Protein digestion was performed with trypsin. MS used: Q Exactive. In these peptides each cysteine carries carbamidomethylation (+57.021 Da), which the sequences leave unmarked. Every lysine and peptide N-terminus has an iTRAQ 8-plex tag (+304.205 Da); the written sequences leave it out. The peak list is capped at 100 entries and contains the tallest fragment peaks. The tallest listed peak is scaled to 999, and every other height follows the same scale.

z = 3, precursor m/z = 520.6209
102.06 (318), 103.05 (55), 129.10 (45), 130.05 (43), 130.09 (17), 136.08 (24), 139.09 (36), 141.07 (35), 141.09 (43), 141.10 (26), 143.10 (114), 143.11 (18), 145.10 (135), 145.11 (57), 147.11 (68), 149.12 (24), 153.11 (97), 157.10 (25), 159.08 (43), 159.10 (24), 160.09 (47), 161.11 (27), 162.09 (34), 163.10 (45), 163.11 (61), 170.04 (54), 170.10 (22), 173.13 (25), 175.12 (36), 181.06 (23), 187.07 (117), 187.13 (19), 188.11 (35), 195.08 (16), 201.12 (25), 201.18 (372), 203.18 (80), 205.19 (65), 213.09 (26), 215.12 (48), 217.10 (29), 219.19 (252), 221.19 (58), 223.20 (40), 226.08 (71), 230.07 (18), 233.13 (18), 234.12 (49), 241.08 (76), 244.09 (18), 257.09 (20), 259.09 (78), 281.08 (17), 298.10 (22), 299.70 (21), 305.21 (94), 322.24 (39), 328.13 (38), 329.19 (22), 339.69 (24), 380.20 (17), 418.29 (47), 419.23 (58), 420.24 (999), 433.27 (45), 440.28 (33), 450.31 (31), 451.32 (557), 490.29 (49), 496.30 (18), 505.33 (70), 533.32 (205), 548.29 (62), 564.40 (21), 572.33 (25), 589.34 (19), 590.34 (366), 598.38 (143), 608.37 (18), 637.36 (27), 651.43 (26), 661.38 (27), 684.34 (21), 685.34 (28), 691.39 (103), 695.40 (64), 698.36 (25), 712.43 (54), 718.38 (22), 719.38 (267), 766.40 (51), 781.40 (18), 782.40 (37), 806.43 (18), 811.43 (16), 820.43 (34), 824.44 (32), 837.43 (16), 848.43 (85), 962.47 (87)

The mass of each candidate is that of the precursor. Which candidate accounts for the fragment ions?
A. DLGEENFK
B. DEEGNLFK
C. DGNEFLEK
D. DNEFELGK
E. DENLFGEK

Final answer: A, DLGEENFK.

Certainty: 0.99
Fragment assignments: 102.06 [E immonium] | 159.08 [internal GE-CO] | 187.07 [internal GE] | 226.08 [internal EN-H2O] | 241.08 [internal EE-H2O] | 244.09 [internal EN] | 259.09 [internal EE] | 299.70 [y2^2+] | 305.21 [cleaved tag] | 420.24 [b1] | 451.32 [y1] | 505.33 [a2] | 533.32 [b2] | 572.33 [b3-H2O] | 590.34 [b3] | 598.38 [y2] | 691.39 [a4] | 695.40 [y3-NH3] | 712.43 [y3] | 719.38 [b4] | 820.43 [a5] | 824.44 [y4-NH3] | 848.43 [b5] | 962.47 [b6]